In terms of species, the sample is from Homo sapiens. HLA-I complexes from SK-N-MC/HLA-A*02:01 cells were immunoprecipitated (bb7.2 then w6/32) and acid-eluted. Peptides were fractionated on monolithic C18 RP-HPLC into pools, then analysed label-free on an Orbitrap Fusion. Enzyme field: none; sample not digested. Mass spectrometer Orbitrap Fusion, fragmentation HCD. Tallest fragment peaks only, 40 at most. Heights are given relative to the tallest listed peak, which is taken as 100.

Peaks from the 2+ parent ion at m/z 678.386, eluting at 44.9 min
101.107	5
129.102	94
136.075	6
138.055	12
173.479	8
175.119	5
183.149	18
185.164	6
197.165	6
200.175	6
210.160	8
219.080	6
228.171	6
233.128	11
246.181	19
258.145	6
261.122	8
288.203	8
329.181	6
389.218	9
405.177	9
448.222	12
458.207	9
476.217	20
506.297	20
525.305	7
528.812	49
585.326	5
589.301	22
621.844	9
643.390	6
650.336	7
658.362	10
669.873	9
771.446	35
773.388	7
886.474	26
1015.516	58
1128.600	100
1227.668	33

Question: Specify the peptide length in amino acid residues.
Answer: 11 residues long.

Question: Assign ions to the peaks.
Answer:
288.203: y2
643.390: y5
771.446: y6
886.474: y7
1015.516: y8
1128.600: y9
1227.668: y10
228.171: b2
585.326: b5
210.160: b2-18
101.107: a1
200.175: a2
669.873: p-17(2+)

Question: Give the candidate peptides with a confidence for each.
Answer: KVLEDQQNIRL [very high]

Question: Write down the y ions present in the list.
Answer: y2, y5, y6, y7, y8, y9 and y10.

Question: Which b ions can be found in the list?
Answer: b2 and b5.

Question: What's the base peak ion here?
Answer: The signal at m/z 1128.600 corresponds to y9, namely the last 9 residues (LEDQQNIRL), charge 1+.

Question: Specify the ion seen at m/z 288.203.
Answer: Peak m/z 288.203 -> y2: the last 2 residues (RL), charge 1+.